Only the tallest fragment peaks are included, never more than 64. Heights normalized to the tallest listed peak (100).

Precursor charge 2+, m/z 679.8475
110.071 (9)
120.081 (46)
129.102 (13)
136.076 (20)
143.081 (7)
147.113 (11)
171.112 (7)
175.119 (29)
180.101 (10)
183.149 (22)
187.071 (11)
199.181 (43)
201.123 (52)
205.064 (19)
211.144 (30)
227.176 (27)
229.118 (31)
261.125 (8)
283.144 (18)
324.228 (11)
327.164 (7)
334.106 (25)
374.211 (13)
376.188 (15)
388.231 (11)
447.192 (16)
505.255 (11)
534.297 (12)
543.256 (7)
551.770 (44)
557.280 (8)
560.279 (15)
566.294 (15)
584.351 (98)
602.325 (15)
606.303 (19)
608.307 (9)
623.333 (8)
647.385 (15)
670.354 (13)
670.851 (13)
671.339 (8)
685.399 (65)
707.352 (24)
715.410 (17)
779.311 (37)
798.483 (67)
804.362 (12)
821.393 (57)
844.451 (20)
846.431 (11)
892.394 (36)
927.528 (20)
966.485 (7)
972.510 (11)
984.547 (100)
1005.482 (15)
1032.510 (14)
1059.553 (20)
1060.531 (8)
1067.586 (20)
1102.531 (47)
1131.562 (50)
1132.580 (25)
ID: EGLSQELANEIR - high, 90%
Molecular formula: C56H95N17O22 | Calculated mass: 1357.6838 Da | Mass error: -2.4 ppm | Cleavages seen: 6 of 11 | Measured neutral mass: 1357.680 Da
Matched peaks:
110.071 (9) (none)
120.081 (46) (none)
129.102 (13) (none)
136.076 (20) (none)
143.081 (7) (none)
147.113 (11) (none)
171.112 (7) (none)
175.119 (29) (y1)
180.101 (10) (none)
183.149 (22) (none)
187.071 (11) (b2)
199.181 (43) (none)
201.123 (52) (none)
205.064 (19) (none)
211.144 (30) (none)
227.176 (27) (none)
229.118 (31) (none)
261.125 (8) (none)
283.144 (18) (none)
324.228 (11) (none)
327.164 (7) (none)
334.106 (25) (none)
374.211 (13) (none)
376.188 (15) (none)
388.231 (11) (none)
447.192 (16) (none)
505.255 (11) (none)
534.297 (12) (none)
543.256 (7) (none)
551.770 (44) (none)
557.280 (8) (none)
560.279 (15) (none)
566.294 (15) (none)
584.351 (98) (none)
602.325 (15) (y5)
606.303 (19) (none)
608.307 (9) (none)
623.333 (8) (none)
647.385 (15) (none)
670.354 (13) (none)
670.851 (13) (none)
671.339 (8) (prec-NH3++)
685.399 (65) (none)
707.352 (24) (none)
715.410 (17) (y6)
779.311 (37) (none)
798.483 (67) (none)
804.362 (12) (none)
821.393 (57) (none)
844.451 (20) (y7)
846.431 (11) (none)
892.394 (36) (none)
927.528 (20) (none)
966.485 (7) (none)
972.510 (11) (y8)
984.547 (100) (none)
1005.482 (15) (none)
1032.510 (14) (none)
1059.553 (20) (none)
1060.531 (8) (none)
1067.586 (20) (none)
1102.531 (47) (none)
1131.562 (50) (none)
1132.580 (25) (none)
Probable co-eluting peptide: LLM(+15.99)GELTPVGGVR [z=2] - 227.18 [b2]; 374.21 [b3]; 388.23 [y4]; 560.28 [b5]; 584.35 [y6]; 685.40 [y7]; 798.48 [y8]; 927.53 [y9]; 984.55 [y10]

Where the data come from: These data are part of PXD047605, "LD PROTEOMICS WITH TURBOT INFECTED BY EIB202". Source organism: Scophthalmus maximus. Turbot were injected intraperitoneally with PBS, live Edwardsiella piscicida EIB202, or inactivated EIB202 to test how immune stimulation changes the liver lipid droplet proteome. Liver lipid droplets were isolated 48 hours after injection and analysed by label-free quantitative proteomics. Sample conditions: material: liver lipid droplets; time: 48 hours post-injection; treatment: PBS injection (control). Protein digestion was performed with trypsin. MS2 spectra: HCD, acquired on Q Exactive HF.